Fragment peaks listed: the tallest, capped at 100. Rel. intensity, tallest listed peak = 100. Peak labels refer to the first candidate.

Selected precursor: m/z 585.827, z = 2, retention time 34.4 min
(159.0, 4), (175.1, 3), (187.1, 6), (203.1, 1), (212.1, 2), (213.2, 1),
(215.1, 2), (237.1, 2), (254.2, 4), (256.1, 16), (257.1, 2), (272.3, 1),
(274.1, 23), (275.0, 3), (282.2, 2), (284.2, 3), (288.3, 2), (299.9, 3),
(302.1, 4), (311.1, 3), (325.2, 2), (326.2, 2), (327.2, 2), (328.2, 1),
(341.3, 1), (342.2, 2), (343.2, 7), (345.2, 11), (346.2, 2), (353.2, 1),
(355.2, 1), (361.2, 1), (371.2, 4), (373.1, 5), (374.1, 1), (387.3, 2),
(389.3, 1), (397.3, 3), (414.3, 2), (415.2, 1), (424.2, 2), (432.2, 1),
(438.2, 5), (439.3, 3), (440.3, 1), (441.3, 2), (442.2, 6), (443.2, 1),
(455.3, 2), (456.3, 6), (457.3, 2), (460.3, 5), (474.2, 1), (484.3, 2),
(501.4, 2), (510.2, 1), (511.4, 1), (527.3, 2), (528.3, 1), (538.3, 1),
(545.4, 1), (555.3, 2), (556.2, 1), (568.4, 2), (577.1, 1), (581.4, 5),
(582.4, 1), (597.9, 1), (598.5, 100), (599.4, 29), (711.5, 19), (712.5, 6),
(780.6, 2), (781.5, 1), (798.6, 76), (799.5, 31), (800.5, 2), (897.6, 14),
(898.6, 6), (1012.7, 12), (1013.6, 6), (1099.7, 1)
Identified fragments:
  159.0 b2
  175.1 y1
  256.1 b3-H2O
  274.1 b3
  299.9 y5^2+
  345.2 a4
  373.1 b4
  374.1 b4 M+1
  442.2 b5-H2O
  443.2 b5-H2O M+1
  460.3 b5
  484.3 y4-NH3
  555.3 b6-H2O
  581.4 y5-NH3
  582.4 y5-NH3 M+1
  598.5 y5
  599.4 y5 M+1
  711.5 y6
  712.5 y6 M+1
  798.6 y7
  799.5 y7 M+1
  897.6 y8
  898.6 y8 M+1
  1012.7 y9
  1013.6 y9 M+1
What it could be: {"ASDVSIPNVLR": "99%"}
Formula: C50H87N15O17 | Explained intensity: 77% | Backbone bonds with an ion: 6 of 10 | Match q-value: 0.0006

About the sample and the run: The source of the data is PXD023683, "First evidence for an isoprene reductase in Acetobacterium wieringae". Recorded for this sample: organism: enrichment culture (Acetobacterium wieringae and Comamonas sp.); material: cells; medium: H2/bicarbonate minimal medium; treatment: isoprene; time: 10 days. Enzyme used for proteolysis: trypsin. Instrument: Orbitrap Fusion Lumos (fragmentation by HCD). Fragment tolerance: 0.5 m/z.